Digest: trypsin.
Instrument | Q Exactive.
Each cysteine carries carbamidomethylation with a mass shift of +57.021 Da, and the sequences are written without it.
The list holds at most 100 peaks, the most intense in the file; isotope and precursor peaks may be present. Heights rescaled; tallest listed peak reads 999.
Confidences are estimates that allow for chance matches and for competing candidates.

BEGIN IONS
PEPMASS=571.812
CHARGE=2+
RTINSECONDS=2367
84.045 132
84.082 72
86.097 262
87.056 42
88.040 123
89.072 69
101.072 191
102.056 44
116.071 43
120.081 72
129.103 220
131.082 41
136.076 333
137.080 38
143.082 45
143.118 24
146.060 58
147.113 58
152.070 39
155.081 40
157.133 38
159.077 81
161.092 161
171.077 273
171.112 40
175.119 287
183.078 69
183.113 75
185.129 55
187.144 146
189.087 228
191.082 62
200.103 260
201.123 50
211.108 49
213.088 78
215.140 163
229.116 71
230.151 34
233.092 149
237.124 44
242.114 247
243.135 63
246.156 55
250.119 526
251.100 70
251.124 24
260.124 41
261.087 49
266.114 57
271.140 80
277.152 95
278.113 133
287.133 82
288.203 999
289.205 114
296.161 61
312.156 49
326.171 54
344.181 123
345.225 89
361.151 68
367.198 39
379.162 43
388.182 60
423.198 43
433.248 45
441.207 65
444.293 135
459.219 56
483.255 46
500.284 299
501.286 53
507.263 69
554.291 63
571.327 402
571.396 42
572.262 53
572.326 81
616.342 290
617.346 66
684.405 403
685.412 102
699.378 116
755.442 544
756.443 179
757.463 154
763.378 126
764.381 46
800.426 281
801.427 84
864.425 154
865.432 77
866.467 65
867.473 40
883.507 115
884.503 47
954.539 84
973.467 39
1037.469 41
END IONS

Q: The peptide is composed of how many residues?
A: 11 residues long.

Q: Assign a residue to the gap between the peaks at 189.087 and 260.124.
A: The residue mass of alanine (A) is 71.037, which matches the gap of 71.037.

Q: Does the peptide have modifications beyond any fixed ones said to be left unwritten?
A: Negative.

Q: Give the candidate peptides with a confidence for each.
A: TSAQALAPDIR (confident)

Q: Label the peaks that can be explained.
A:
175.119	y1 +R
288.203	y2 +I
500.284	y4 +PD
684.405	y6 +LA
755.442	y7 +A
883.507	y8 +Q
954.539	y9 +A
189.087	b2 +TS
260.124	b3 +A
388.182	b4 +Q
459.219	b5 +A
483.255	y4-17
866.467	y8-17
433.248	y8-18^2+
171.077	b2-18
242.114	b3-18
441.207	b5-18
554.291	b6-18
161.092	a2
271.140	internal AQA
287.133	internal SAQ
326.171	internal PDI
84.045	Q-17 immonium
86.097	L/I immonium
88.040	D immonium
101.072	Q immonium
289.205	y2 13C
501.286	y4 13C
685.412	y6 13C
756.443	y7 13C
867.473	y8-17 13C
884.503	y8 13C

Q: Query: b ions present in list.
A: b2, b3, b4 and b5.